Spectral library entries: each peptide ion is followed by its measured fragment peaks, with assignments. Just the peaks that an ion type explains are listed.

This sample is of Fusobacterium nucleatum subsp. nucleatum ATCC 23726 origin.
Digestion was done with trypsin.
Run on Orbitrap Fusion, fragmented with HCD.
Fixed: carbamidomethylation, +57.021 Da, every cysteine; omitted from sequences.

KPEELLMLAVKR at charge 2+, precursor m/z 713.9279
175.12 43 y1+
199.11 16 internal PE-CO
208.14 5 b2-H2O+
209.13 12 b2-NH3+
226.16 26 b2+
227.10 27 internal PE
259.09 5 internal EE
286.19 6 y2-NH3+
303.21 5 y2+
337.19 26 b3-H2O+
355.20 8 b3+
356.15 42 internal PEE
372.18 6 internal EEL
402.28 7 y3+
466.23 7 b4-H2O+
469.23 25 internal PEEL
473.32 21 y4+
484.24 5 b4+
569.33 4 a5+
582.32 10 internal PEELL
586.40 27 y5+
597.33 8 b5+
649.88 27 y11++
704.92 21 precursor-H2O++
705.42 22 precursor-NH3++
710.41 6 b6+
717.45 63 y6+
830.53 69 y7+
841.45 5 b7+
943.61 47 y8+
1054.65 4 y9-H2O+
1055.64 4 y9-NH3+
1072.66 59 y9+
1183.69 7 y10-H2O+
1201.70 63 y10+
1281.73 5 y11-NH3+
1298.75 100 y11+
Estimated confidence: 99%

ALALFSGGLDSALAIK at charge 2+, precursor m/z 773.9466
130.09 8 y1-NH3+
143.12 16 internal GL-CO
147.11 17 y1+
157.13 41 a2+
171.11 7 internal GL
185.13 86 b2+
228.13 4 internal GGL
229.12 4 internal LD
233.17 9 internal LF-CO
235.11 4 internal FS
256.17 100 b3+
260.20 8 y2+
261.16 5 internal LF
272.16 4 internal SAL
298.21 6 internal LAL
331.23 13 y3+
332.20 15 internal ALF
341.26 10 a4+
343.20 8 internal SALA
369.25 9 b4+
387.19 4 internal LDSA
444.32 13 y4+
515.36 4 y5+
602.39 13 y6+
717.42 8 y7+
830.50 5 y8+
887.52 7 y9+
944.54 22 y10+
1031.57 40 y11+
1178.64 27 y12+
1291.73 4 y13+
Estimated confidence: 99%

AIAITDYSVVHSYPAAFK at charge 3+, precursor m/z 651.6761
157.13 100 a2+
185.13 56 b2+
187.14 8 internal IT-CO
215.14 7 internal IT
217.08 6 internal TD
225.10 7 internal HS
240.13 7 internal PAA
251.10 6 internal YS
256.17 26 b3+
286.18 5 internal AIT
294.18 19 y2+
332.16 4 internal YPA
365.22 8 y3+
380.15 5 internal TDY
460.74 7 y8++
510.27 4 y9++
533.31 36 y5+
684.85 5 y12++
696.37 11 y6+
783.41 19 y7+
792.89 5 y14++
793.39 5 y14++ isotope
920.46 23 y8+
1019.53 16 y9+
1118.60 4 y10+
1205.64 8 y11+
Estimated confidence: 99%